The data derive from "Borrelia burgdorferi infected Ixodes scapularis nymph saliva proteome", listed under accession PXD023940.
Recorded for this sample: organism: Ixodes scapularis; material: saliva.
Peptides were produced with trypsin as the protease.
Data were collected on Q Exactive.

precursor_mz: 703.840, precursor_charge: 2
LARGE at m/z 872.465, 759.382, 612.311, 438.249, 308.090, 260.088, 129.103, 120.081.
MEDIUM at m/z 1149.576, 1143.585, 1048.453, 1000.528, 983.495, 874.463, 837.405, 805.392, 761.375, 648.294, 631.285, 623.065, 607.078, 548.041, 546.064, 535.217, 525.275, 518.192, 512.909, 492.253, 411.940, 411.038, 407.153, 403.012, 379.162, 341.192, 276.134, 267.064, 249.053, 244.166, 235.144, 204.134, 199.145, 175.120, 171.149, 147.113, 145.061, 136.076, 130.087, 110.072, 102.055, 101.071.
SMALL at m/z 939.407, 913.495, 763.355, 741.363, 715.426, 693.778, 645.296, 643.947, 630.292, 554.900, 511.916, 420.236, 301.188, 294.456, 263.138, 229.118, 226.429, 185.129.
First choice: SGDFQLFSSPHGK
P(correct): 99%
Mods: none; Molecular formula: C63H91N17O20; Monoisotopic mass: 1405.6626 Da; Intensity explained: 59%; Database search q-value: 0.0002; Order taken from the database: S1-G2
Explained peaks:
m/z 147.113: y1
m/z 204.134: y2
m/z 341.192: y3
m/z 438.249: y4
m/z 525.275: y5
m/z 612.311: y6
m/z 759.382: y7
m/z 872.465: y8
m/z 1000.528: y9
m/z 145.061: b2
m/z 260.088: b3
m/z 407.153: b4
m/z 535.217: b5
m/z 648.294: b6
m/z 129.103: y1-H2O
m/z 130.087: y1-NH3
m/z 420.236: y4-H2O
m/z 741.363: y7-H2O
m/z 983.495: y9-NH3
m/z 492.253: y9-NH3++
m/z 518.192: b5-NH3
m/z 630.292: b6-H2O
m/z 631.285: b6-NH3
m/z 379.162: a4
m/z 276.134: internal FQ
m/z 101.071: imm(Q)
m/z 110.072: imm(H)
m/z 120.081: imm(F)